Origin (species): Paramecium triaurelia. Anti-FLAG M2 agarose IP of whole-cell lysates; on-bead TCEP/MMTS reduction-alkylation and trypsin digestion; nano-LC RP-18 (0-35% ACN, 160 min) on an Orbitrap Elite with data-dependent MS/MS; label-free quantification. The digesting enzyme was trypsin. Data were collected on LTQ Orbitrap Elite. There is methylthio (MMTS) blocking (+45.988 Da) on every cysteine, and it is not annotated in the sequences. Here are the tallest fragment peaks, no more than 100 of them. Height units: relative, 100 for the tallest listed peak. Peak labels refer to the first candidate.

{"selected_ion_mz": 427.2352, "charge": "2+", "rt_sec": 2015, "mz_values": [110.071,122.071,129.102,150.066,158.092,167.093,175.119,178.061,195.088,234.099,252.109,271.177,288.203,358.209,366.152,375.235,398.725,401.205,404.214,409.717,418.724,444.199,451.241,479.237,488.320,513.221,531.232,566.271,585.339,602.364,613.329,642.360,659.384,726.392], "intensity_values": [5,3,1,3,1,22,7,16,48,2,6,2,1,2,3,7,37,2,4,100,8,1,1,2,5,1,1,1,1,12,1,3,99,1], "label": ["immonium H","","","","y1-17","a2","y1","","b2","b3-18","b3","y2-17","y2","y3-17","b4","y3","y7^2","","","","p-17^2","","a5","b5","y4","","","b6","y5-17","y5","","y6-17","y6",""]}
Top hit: GHGNISIR [very strong]
Mods: none
Precursor mass error: -0.9 ppm
Bonds covered: 7 of 7
Order not fixed by the main ion series: none